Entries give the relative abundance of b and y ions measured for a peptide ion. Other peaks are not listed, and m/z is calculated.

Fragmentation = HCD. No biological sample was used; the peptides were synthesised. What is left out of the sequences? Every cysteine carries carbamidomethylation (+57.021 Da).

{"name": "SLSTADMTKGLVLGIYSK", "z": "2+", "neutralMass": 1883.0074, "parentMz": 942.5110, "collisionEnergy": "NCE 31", "mz_values": [1683.899, 1650.877, 1495.819, 1487.814, 1424.782, 1374.730, 1317.708, 1309.755, 1204.624, 1178.714, 1105.556, 1077.667, 992.472, 949.572, 935.450, 898.995, 892.550, 842.453, 807.355, 798.937, 779.466, 748.413, 712.895, 706.308, 687.869, 680.398, 659.358, 655.381, 575.267, 567.314, 553.282, 510.292, 460.240, 397.208, 389.203, 288.155, 234.145, 201.123, 147.113], "intensity_values": [3, 2, 12, 14, 24, 15, 11, 21, 19, 37, 18, 30, 11, 67, 6, 7, 7, 71, 8, 28, 22, 13, 10, 6, 10, 47, 2, 7, 19, 56, 2, 13, 3, 100, 2, 15, 68, 35, 28], "ion": ["y16", "b16", "y14", "b15", "y13", "b14", "b13", "y12", "b12", "y11", "b11", "y10", "b10", "y9", "b9", "y17++", "y8", "y16++", "b8", "y15++", "y7", "y14++", "y13++", "b7", "b14++", "y6", "b13++", "y12++", "b6", "y5", "b11++", "y4", "b5", "y3", "b4", "b3", "y2", "b2", "y1"]}

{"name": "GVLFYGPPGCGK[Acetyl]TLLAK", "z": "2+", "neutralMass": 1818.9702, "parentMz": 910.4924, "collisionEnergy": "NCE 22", "mz_values": [1673.872, 1602.835, 1550.804, 1489.751, 1403.735, 1376.667, 1275.619, 1240.672, 1183.650, 1086.598, 1048.492, 989.545, 932.523, 888.461, 837.440, 832.447, 831.440, 775.905, 772.493, 734.387, 702.371, 637.334, 620.840, 592.329, 580.313, 545.366, 444.318, 417.250, 331.234, 270.181, 218.150, 157.097, 147.113], "intensity_values": [3, 6, 5, 3, 31, 2, 3, 100, 96, 12, 4, 5, 3, 3, 1, 15, 1, 34, 8, 5, 31, 46, 24, 64, 35, 5, 4, 26, 10, 29, 15, 2, 6], "ion": ["b16", "b15", "y14", "b14", "y13", "b13", "b12", "y12", "y11", "y10", "b10", "y9", "y8", "b9", "b16++", "y15++", "b8", "y14++", "y7", "b7", "y13++", "b6", "y12++", "y11++", "b5", "y5", "y4", "b4", "y3", "b3", "y2", "b2", "y1"]}

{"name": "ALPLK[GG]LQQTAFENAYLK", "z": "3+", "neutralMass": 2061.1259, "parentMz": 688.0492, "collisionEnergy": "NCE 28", "mz_values": [1425.737, 1312.653, 1184.595, 1056.536, 955.488, 939.510, 890.983, 884.451, 878.546, 834.441, 737.383, 713.372, 637.403, 608.340, 528.772, 494.297, 478.248, 442.729, 423.260, 282.181, 260.197, 185.128, 147.113], "intensity_values": [5, 5, 9, 25, 39, 100, 5, 63, 1, 13, 24, 2, 4, 14, 2, 4, 2, 9, 6, 4, 7, 22, 6], "ion": ["y12", "y11", "y10", "y9", "y8", "y15++", "y14++", "y7", "b7", "y13++", "y6", "y12++", "b5", "y5", "y9++", "y4", "y8++", "y7++", "y3", "b3", "y2", "b2", "y1"]}

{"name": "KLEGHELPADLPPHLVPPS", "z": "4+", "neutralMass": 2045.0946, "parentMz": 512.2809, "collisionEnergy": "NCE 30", "mz_values": [1203.637, 1090.553, 873.981, 843.472, 824.446, 809.933, 807.436, 767.904, 746.420, 699.375, 694.352, 650.848, 615.340, 602.322, 582.989, 565.309, 549.967, 545.780, 512.272, 488.267, 452.748, 434.235, 422.240, 404.222, 371.229, 347.680, 300.155, 242.186, 203.103, 106.050], "intensity_values": [2, 2, 14, 5, 8, 3, 33, 13, 1, 4, 12, 6, 3, 29, 93, 7, 100, 48, 86, 10, 7, 2, 2, 51, 1, 26, 47, 1, 42, 3], "ion": ["b11", "b10", "b16++", "y8", "b15++", "y15++", "b7", "b14++", "y7", "b13++", "b6", "b12++", "b17+++", "b11++", "b16+++", "b5", "b15+++", "b10++", "b14+++", "b9++", "b8++", "b12+++", "y8++", "b7++", "b3", "b6++", "y3", "b2", "y2", "y1"]}

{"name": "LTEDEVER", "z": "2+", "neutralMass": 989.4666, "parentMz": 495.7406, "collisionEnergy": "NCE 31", "mz_values": [877.390, 776.342, 647.299, 532.273, 439.199, 403.230, 304.162, 215.139, 175.119], "intensity_values": [62, 100, 42, 16, 6, 12, 12, 27, 20], "ion": ["y7", "y6", "y5", "y4", "y7++", "y3", "y2", "b2", "y1"]}

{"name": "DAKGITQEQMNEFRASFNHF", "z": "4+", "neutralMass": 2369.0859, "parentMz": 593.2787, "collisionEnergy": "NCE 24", "mz_values": [971.479, 892.894, 843.421, 828.865, 764.344, 728.681, 714.378, 700.314, 634.794, 629.281, 595.599, 586.320, 577.773, 564.257, 552.912, 551.763, 513.251, 509.898, 485.272, 467.212, 439.717, 422.214, 417.188, 372.188, 357.693, 315.166, 303.145, 293.663, 187.071, 166.086], "intensity_values": [6, 5, 9, 55, 72, 4, 26, 100, 66, 5, 4, 24, 13, 2, 2, 2, 14, 7, 41, 4, 2, 17, 2, 6, 7, 2, 5, 5, 6, 19], "ion": ["b9", "y14++", "b8", "y13++", "y12++", "y18+++", "b7", "y11++", "y10++", "y15+++", "y14+++", "b6", "y9++", "y4", "y13+++", "b10++", "y8++", "y12+++", "b5", "y11+++", "y7++", "b8++", "y3", "b4", "b7++", "b3", "y2", "b6++", "b2", "y1"]}